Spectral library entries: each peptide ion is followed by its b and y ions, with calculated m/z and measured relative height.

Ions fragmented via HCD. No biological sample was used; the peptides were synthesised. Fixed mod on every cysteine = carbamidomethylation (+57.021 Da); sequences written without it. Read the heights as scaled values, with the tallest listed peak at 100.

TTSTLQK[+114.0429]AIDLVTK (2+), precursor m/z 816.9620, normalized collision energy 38
147.11 / 36.0 = y(1)
203.10 / 61.0 = b(2)
248.16 / 100.0 = y(2)
290.13 / 4.0 = b(3)
347.23 / 24.0 = y(3)
391.18 / 7.0 = b(4)
460.31 / 35.0 = y(4)
504.27 / 7.0 = b(5)
575.34 / 41.0 = y(5)
621.87 / 4.0 = y(10)++
632.33 / 6.0 = b(6)
688.42 / 30.0 = y(6)
759.46 / 61.0 = y(7)
874.46 / 5.0 = b(7)
1001.60 / 45.0 = y(8)
1129.66 / 15.0 = y(9)
1242.74 / 18.0 = y(10)
1430.82 / 8.0 = y(12)

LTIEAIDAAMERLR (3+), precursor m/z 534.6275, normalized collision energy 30
175.12 / 4.0 = y(1)
215.14 / 27.0 = b(2)
423.73 / 25.0 = y(7)++
444.30 / 2.0 = y(3)
457.27 / 1.0 = b(4)
481.25 / 7.0 = y(8)++
537.79 / 14.0 = y(9)++
573.31 / 55.0 = y(10)++
637.83 / 86.0 = y(11)++
694.37 / 100.0 = y(12)++
744.90 / 44.0 = y(13)++

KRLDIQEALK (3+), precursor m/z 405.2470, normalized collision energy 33
147.11 / 90.9 = y(1)
257.16 / 36.4 = b(4)++
260.20 / 36.4 = y(2)
313.70 / 7.6 = b(5)++
331.23 / 39.4 = y(3)
398.29 / 10.6 = b(3)
460.28 / 42.4 = y(4)
513.31 / 100.0 = b(4)
588.34 / 21.2 = y(5)
626.40 / 31.8 = b(5)
701.42 / 7.6 = y(6)
883.50 / 15.1 = b(7)
954.54 / 10.6 = b(8)

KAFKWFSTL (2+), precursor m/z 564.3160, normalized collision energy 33
132.10 / 56.3 = y(1)
200.14 / 22.9 = b(2)
233.15 / 100.0 = y(2)
320.18 / 16.7 = y(3)
347.21 / 43.7 = b(3)
404.73 / 10.4 = b(6)++
448.24 / 10.4 = b(7)++
467.25 / 16.7 = y(4)
475.30 / 41.7 = b(4)
498.77 / 25.0 = b(8)++
653.33 / 20.8 = y(5)
661.38 / 29.2 = b(5)
781.42 / 37.5 = y(6)
808.45 / 41.7 = b(6)
895.48 / 41.7 = b(7)
928.49 / 62.5 = y(7)
996.53 / 27.1 = b(8)
999.53 / 58.3 = y(8)

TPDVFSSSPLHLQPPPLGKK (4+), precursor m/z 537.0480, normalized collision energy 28
147.11 / 11.0 = y(1)
199.11 / 10.0 = b(2)
271.69 / 2.0 = y(5)++
275.21 / 3.0 = y(2)
314.13 / 18.0 = b(3)
320.21 / 5.0 = y(6)++
332.23 / 16.0 = y(3)
368.74 / 42.0 = y(7)++
413.20 / 53.0 = b(4)
442.27 / 17.0 = y(12)+++
445.31 / 17.0 = y(4)
471.29 / 5.0 = y(13)+++
529.31 / 1.0 = y(15)+++
542.37 / 91.0 = y(5)
557.84 / 21.0 = y(10)++
560.27 / 27.0 = b(5)
578.33 / 2.0 = y(16)+++
584.79 / 12.0 = b(11)++
614.38 / 5.0 = y(11)++
639.42 / 38.0 = y(6)
641.33 / 14.0 = b(12)++
647.30 / 10.0 = b(6)
662.91 / 100.0 = y(12)++
682.05 / 2.0 = y(19)+++
705.36 / 89.0 = b(13)++
706.42 / 28.0 = y(13)++
734.34 / 5.0 = b(7)
736.47 / 60.0 = y(7)
749.94 / 40.0 = y(14)++
753.88 / 4.0 = b(14)++
793.46 / 28.0 = y(15)++
821.37 / 4.0 = b(8)
864.53 / 6.0 = y(8)
866.99 / 8.0 = y(16)++
977.61 / 5.0 = y(9)
1031.50 / 1.0 = b(10)

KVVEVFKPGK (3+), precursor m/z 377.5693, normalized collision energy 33
147.11 / 13.0 = y(1)
151.10 / 3.0 = y(3)++
204.13 / 26.0 = y(2)
228.17 / 3.0 = b(2)
288.68 / 2.0 = y(5)++
301.19 / 100.0 = y(3)
327.24 / 7.0 = b(3)
338.21 / 2.0 = y(6)++
402.73 / 1.0 = y(7)++
429.28 / 18.0 = y(4)
452.27 / 2.0 = y(8)++
456.28 / 7.0 = b(4)
501.80 / 2.0 = y(9)++
555.35 / 4.0 = b(5)
576.35 / 16.0 = y(5)
675.42 / 12.0 = y(6)
702.42 / 1.0 = b(6)
804.46 / 14.0 = y(7)
903.53 / 2.0 = y(8)

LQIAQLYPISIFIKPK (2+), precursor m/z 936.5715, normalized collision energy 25
242.15 / 50.0 = b(2)
244.17 / 18.2 = y(2)
355.23 / 27.3 = b(3)
372.26 / 13.6 = y(3)
426.27 / 22.7 = b(4)
554.33 / 22.7 = b(5)
632.41 / 9.1 = y(5)
667.41 / 31.8 = b(6)
723.94 / 4.5 = y(12)++
759.46 / 13.6 = y(13)++
816.00 / 27.3 = y(14)++
830.48 / 27.3 = b(7)
832.53 / 4.5 = y(7)
1042.67 / 100.0 = y(9)
1205.73 / 77.3 = y(10)
1318.81 / 36.4 = y(11)
1446.87 / 22.7 = y(12)
1517.91 / 27.3 = y(13)
1630.99 / 9.1 = y(14)

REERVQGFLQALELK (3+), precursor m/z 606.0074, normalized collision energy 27
147.11 / 25.0 = y(1)
260.20 / 37.5 = y(2)
657.85 / 25.0 = b(11)++
714.39 / 25.0 = b(12)++
778.91 / 100.0 = b(13)++
835.45 / 25.0 = b(14)++

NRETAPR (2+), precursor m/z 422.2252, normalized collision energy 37
175.12 / 80.2 = y(1)
251.12 / 1.1 = b(4)++
271.15 / 26.4 = b(2)
272.17 / 47.2 = y(2)
343.21 / 33.0 = y(3)
365.20 / 7.7 = y(6)++
444.26 / 86.8 = y(4)
501.24 / 35.2 = b(4)
572.28 / 89.0 = b(5)
573.30 / 100.0 = y(5)
669.33 / 9.9 = b(6)

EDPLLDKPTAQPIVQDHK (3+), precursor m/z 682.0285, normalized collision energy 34
147.11 / 24.0 = y(1)
245.08 / 18.0 = b(2)
284.17 / 46.0 = y(2)
342.13 / 7.0 = b(3)
399.20 / 12.0 = y(3)
418.73 / 28.0 = y(7)++
455.21 / 7.0 = b(4)
527.26 / 12.0 = y(4)
568.30 / 4.0 = b(5)
617.33 / 13.0 = y(11)++
626.33 / 43.0 = y(5)
681.38 / 13.0 = y(12)++
738.89 / 4.0 = y(13)++
739.41 / 21.0 = y(6)
795.44 / 15.0 = y(14)++
836.46 / 100.0 = y(7)
851.98 / 8.0 = y(15)++
1035.56 / 7.0 = y(9)
1233.66 / 23.0 = y(11)